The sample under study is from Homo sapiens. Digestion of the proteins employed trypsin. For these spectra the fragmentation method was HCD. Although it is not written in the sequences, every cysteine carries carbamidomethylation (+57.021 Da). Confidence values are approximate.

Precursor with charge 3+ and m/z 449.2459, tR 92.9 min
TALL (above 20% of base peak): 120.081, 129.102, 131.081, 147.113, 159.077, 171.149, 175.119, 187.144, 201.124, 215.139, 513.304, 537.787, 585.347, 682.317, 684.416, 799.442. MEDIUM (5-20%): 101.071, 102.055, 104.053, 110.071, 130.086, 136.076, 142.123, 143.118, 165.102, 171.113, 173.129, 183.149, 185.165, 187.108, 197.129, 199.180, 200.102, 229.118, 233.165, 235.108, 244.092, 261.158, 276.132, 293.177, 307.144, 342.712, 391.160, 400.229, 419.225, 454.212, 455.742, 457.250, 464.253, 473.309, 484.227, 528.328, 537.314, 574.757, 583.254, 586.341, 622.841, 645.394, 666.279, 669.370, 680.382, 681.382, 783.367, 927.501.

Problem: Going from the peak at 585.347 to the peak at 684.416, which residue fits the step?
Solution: The step is 99.069; valine (V) has residue mass 99.068 and matches it.

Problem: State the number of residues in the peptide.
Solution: Peptide length = 12 residues.

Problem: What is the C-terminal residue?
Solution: K = lysine.

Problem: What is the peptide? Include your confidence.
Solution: TGLFQDVGPQRK, firm, 99%

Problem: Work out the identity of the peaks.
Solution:
y1 147.113
y4 528.328
y5 585.347
y5 2+ 293.177
y6 684.416
y6 2+ 342.712
y7 799.442
y7 2+ 400.229
y8 927.501
y8 2+ 464.253
y9 2+ 537.787
y11 2+ 622.841
b2 159.077
b4 419.225
y1-H2O 129.102
y1-NH3 130.086
y8-NH3 2+ 455.742
a2 131.081
internal FQD 391.160
imm(Q) 101.071
imm(F) 120.081

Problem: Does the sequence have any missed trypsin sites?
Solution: Missed sites: 1, after R11.

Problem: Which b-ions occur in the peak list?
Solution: b2 and b4.